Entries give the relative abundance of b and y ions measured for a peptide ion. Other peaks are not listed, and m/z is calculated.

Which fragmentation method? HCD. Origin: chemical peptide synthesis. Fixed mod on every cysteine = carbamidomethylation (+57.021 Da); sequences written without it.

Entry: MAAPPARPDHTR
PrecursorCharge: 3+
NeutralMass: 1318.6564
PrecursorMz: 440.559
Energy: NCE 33
mz_array: [175.119,203.085,274.122,276.167,413.226,426.725,475.252,523.778,559.297,594.815,625.305,949.496]
intensity_array: [18,41,12,2,48,3,67,100,77,85,9,2]
annotation: ["y1","b2","b3","y2","y3","y7 2+","y8 2+","y9 2+","y10 2+","y11 2+","y5","y8"]

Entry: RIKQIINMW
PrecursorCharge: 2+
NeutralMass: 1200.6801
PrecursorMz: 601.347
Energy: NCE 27
mz_array: [205.097,270.192,320.219,336.138,376.761,398.287,433.782,450.181,499.302,526.346,563.265,639.430,676.349,752.514,866.557]
intensity_array: [86,12,3,67,7,15,27,15,84,17,8,45,3,100,80]
annotation: ["y1","b2","b5 2+","y2","b6 2+","b3","b7 2+","y3","b8 2+","b4","y4","b5","y5","b6","b7"]

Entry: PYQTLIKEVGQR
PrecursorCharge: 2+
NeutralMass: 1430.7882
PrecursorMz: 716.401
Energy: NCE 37
mz_array: [175.119,261.123,303.178,360.199,389.182,415.248,459.267,471.790,490.230,522.314,586.343,588.310,603.314,667.875,716.405,829.489,942.573,973.535,1043.621,1072.604,1171.679,1334.743]
intensity_array: [19,45,2,14,40,2,33,3,13,6,7,34,7,11,100,69,42,1,58,2,34,12]
annotation: ["y1","b2","y2","y3","b3","y7 2+","y4","y8 2+","b4","y9 2+","y10 2+","y5","b5","y11 2+","y6","y7","y8","b8","y9","b9","y10","y11"]

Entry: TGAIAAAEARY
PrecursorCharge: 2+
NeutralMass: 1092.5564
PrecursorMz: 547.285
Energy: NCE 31
mz_array: [159.076,182.081,230.114,338.182,343.198,409.219,414.235,485.272,538.262,609.299,680.336,751.373,864.457,912.490,935.495,992.516]
intensity_array: [30,35,77,2,12,17,7,3,13,30,60,100,20,8,4,3]
annotation: ["b2","y1","b3","y2","b4","y3","b5","b6","y4","y5","y6","y7","y8","b10","y9","y10"]

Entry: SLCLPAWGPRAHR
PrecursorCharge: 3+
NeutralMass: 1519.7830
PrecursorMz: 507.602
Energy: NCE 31
mz_array: [175.119,201.123,361.154,440.238,475.757,524.283,580.825,660.841]
intensity_array: [10,11,10,2,3,99,36,100]
annotation: ["y1","b2","b3","y7 2+","y8 2+","y9 2+","y10 2+","y11 2+"]

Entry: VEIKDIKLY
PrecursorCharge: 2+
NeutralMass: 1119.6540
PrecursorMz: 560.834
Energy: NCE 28
mz_array: [182.081,229.118,295.165,342.202,390.237,413.755,423.260,446.779,470.297,511.300,536.344,585.324,651.371,698.408,779.466,826.503,892.550,1021.593]
intensity_array: [53,100,55,10,10,10,16,91,76,25,20,43,30,47,55,34,55,10]
annotation: ["y1","b2","y2","b3","y6 2+","b7 2+","y3","y7 2+","b4","y8 2+","y4","b5","y5","b6","y6","b7","y7","y8"]

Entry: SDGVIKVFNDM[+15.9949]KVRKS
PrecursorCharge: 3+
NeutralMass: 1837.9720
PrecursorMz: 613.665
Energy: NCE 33
mz_array: [106.050,203.066,234.145,260.088,309.208,359.156,382.726,390.246,440.239,472.240,489.314,497.261,538.275,570.795,617.409,620.329,684.377,699.404,740.919,764.445,790.453,818.964,846.472,876.477,879.472,993.515,1075.542,1140.583,1239.651]
intensity_array: [4,55,8,100,8,55,48,20,6,11,35,10,5,21,25,37,68,13,81,11,6,31,5,8,6,8,10,12,8]
annotation: ["y1","b2","y2","b3","y5 2+","b4","y6 2+","y3","y7 2+","b5","y4","y8 2+","b10 2+","y9 2+","y5","y10 2+","y11 2+","b7","y12 2+","y6","y13 2+","y14 2+","b8","y15 2+","y7","y8","b10","y9","y10"]

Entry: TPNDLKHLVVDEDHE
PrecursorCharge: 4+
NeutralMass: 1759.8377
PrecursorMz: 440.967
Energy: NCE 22
mz_array: [148.060,199.108,285.119,307.171,322.612,340.194,372.146,373.217,400.146,403.711,411.559,421.680,428.178,445.230,460.253,509.788,521.586,529.189,538.602,541.262,553.937,559.322,610.799,616.835,644.216,724.854,743.284,781.876,842.353]
intensity_array: [5,4,8,4,6,18,22,9,12,19,14,2,30,48,78,74,6,18,2,2,100,4,2,5,57,1,43,2,2]
annotation: ["y1","b2","y2","b8 3+","y5 2+","b9 3+","y6 2+","b10 3+","y3","b7 2+","b11 3+","y7 2+","b4","y11 3+","b8 2+","b9 2+","y13 3+","y4","b14 3+","b5","y14 3+","b10 2+","y10 2+","b11 2+","y5","y12 2+","y6","y13 2+","y7"]

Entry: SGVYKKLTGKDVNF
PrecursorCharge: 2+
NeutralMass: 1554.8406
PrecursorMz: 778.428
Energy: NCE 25
mz_array: [166.086,244.129,280.129,379.198,407.193,494.225,531.819,535.287,575.335,589.332,622.320,638.867,656.867,663.382,679.341,695.888,706.401,734.912,776.466,780.389,877.514,893.473,934.536,1021.568,1062.631,1149.663,1177.658,1276.726,1312.726]
intensity_array: [2,19,19,12,26,3,8,6,8,17,3,78,20,14,16,100,6,2,19,21,13,21,5,27,9,8,10,11,5]
annotation: ["y1","b3","y2","y3","b4","y4","b10 2+","b5","y10 2+","b11 2+","y5","b12 2+","y11 2+","b6","y6","b13 2+","y12 2+","y13 2+","b7","y7","b8","y8","b9","y9","b10","y10","b11","b12","y11"]

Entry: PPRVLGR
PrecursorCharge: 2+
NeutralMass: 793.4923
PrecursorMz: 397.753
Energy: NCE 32
mz_array: [175.119,195.113,232.140,300.701,345.224,349.227,351.214,444.293,563.366,600.394,620.388,697.447]
intensity_array: [51,8,7,36,15,100,4,44,2,2,22,14]
annotation: ["y1","b2","y2","y5 2+","y3","y6 2+","b3","y4","b5","y5","b6","y6"]

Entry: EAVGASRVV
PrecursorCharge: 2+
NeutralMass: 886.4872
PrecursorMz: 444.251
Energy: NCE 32
mz_array: [201.087,373.256,460.288,531.325,588.346,687.415,758.452]
intensity_array: [19,6,27,17,100,27,3]
annotation: ["b2","y3","y4","y5","y6","y7","y8"]